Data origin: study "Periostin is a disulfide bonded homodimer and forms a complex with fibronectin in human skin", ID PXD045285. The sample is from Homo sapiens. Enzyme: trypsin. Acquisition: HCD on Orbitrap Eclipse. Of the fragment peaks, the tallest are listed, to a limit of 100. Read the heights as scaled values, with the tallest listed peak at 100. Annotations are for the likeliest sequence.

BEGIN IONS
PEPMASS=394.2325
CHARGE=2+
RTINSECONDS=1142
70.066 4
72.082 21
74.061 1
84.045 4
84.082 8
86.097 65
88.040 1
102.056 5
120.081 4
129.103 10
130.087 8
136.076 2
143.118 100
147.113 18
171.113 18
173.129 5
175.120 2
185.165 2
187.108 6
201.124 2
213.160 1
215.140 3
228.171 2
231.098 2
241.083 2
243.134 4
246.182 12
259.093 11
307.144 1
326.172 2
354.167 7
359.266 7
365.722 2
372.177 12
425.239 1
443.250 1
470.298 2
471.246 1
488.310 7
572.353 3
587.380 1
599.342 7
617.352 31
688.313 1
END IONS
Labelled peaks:
| m/z | ion |
|---|---|
| 72.082 | imm(V) |
| 84.045 | imm(E-H2O) |
| 84.082 | imm(K-NH3) |
| 86.097 | imm(L/I) |
| 102.056 | imm(E) |
| 129.103 | y1-H2O |
| 130.087 | y1-NH3 |
| 143.118 | a2 |
| 147.113 | y1 |
| 171.113 | b2 |
| 185.165 | internal LV-CO |
| 213.160 | internal LV |
| 215.140 | internal LE-CO |
| 228.171 | y2-H2O |
| 231.098 | internal EE-CO |
| 241.083 | internal EE-H2O |
| 243.134 | internal LE |
| 246.182 | y2 |
| 259.093 | internal EE |
| 354.167 | internal LEE-H2O |
| 359.266 | y3 |
| 365.722 | y6^2+ |
| 372.177 | internal LEE |
| 470.298 | y4-H2O |
| 471.246 | internal EELV |
| 488.310 | y4 |
| 599.342 | y5-H2O |
| 617.352 | y5 |
Potential peptides:
* GLEELVK (confidence 0.99)
Elemental formula: C35H62N8O12
Theoretical neutral mass: 786.4487 Da
Protein: Filamin-B (FLNB, O75369)
Location: 496-502
Protein's organism: Homo sapiens
Stretches of unproven order: none